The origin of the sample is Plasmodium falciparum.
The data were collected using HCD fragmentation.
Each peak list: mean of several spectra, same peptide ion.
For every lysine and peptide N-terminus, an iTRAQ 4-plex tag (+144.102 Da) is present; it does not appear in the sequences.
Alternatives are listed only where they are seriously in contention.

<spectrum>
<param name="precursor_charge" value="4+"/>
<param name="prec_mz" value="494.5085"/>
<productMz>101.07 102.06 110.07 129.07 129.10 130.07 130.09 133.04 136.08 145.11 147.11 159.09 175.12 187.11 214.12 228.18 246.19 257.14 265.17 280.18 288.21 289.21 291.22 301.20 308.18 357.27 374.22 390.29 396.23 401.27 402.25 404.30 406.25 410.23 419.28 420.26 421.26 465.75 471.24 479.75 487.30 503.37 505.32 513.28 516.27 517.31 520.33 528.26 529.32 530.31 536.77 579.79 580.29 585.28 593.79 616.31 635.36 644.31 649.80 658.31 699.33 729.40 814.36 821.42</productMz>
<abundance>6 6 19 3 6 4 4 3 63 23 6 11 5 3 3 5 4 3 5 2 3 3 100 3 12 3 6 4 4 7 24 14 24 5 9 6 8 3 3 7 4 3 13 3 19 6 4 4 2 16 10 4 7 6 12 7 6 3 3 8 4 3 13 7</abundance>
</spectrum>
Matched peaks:
291.22 → y1
419.28 → y2
308.18 → b1
421.26 → b2
520.33 → b3
635.36 → b4
821.42 → b6
479.75 → b7^2+
536.77 → b8^2+
593.79 → b9^2+
658.31 → b10^2+
401.27 → y2-H2O
402.25 → y2-NH3
529.32 → y3-H2O
530.31 → y3-NH3
585.28 → b9-NH3^2+
649.80 → b10-NH3^2+
280.18 → a1
101.07 → immonium Q
102.06 → immonium E
110.07 → immonium H
136.08 → immonium Y
145.11 → whole tag
ID: YLVDADHNNELQQK (very high, 99%)
Modifications: only the fixed ones; Molecular formula: C80[13C]6H135N23[15N]2O28